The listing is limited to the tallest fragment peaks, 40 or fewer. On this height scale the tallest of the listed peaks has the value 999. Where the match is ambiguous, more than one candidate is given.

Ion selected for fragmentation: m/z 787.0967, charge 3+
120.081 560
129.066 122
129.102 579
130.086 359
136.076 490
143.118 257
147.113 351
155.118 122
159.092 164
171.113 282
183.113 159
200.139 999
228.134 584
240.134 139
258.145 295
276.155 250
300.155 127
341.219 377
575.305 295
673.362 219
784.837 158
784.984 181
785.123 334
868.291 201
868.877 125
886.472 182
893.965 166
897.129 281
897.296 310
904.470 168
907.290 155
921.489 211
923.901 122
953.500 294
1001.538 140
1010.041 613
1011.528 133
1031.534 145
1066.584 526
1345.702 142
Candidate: NLILVVRGQFSTDELVAEVEK
Match confidence: highly likely
Other contenders: none found
PTMs: none
Molecular formula: C105H175N27O34
Calculated monoisotopic mass: 2358.2795 Da
Share of listed intensity explained: 61%
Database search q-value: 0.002
From protein: Clathrin heavy chain (LOC113493842, A0A7E5VH70)
Protein's organism: Trichoplusia ni
Measured neutral mass: 2358.268 Da
Stretches of unproven order: N1-L2, V5-T12, D13-V16, A17-V19
Marked peaks: a2 at 200.139, y18++ at 1010.041, b2 at 228.134, y1-H2O at 129.102, F immonium at 120.081, y19++ at 1066.584, b3 at 341.219, y1-NH3 at 130.086, y1 at 147.113, y2-H2O at 258.145, y5 at 575.305, y17++ at 953.500, int. VA at 171.113, int. VA-CO at 143.118, y2 at 276.155, y9 at 1031.534, int. VAE at 300.155

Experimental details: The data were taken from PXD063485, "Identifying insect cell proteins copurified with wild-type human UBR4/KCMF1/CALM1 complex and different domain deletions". Sample species: Trichoplusia ni. Experimental condition: strain: High Five cells; material: purified recombinant human UBR4/KCMF1/CALM1 complex with copurified insect proteins; extract: HisTrap affinity and size-exclusion purification. Enzyme: trypsin. Spectra were recorded on Orbitrap Exploris 480 using HCD fragmentation.